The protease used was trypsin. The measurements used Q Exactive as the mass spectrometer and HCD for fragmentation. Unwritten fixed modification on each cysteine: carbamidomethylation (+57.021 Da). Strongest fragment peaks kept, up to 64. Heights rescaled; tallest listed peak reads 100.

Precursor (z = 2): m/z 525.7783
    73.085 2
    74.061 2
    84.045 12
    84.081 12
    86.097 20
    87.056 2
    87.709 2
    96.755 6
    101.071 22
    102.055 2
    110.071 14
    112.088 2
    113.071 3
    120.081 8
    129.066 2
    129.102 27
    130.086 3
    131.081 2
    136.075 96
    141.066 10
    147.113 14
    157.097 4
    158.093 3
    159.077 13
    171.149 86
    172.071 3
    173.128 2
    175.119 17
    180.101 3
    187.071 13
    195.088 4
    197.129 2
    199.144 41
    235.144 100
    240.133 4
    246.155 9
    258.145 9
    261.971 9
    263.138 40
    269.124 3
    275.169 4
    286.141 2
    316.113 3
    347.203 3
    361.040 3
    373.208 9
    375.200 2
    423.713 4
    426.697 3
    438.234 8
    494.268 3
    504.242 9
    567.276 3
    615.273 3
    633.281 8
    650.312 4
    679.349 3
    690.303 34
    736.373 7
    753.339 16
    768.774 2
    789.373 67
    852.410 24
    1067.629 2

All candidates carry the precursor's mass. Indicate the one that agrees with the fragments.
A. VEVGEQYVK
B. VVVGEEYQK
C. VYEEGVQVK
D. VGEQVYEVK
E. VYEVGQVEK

It is B, VVVGEEYQK. How many b and y ions match? 1 for A, 7 for B, 2 for C, 3 for D and 2 for E.

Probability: 0.99
Annotated peaks: 147.11 (y1), 275.17 (y2), 438.23 (y3), 567.28 (y4), 753.34 (y6), 852.41 (y7), 199.14 (b2), 129.10 (y1-H2O), 130.09 (y1-NH3), 258.15 (y2-NH3), 171.15 (a2), 286.14 (internal VGE), 316.11 (internal GEE), 84.05 (imm E-H2O), 84.08 (imm K-NH3), 101.07 (imm Q), 102.06 (imm E), 136.08 (imm Y)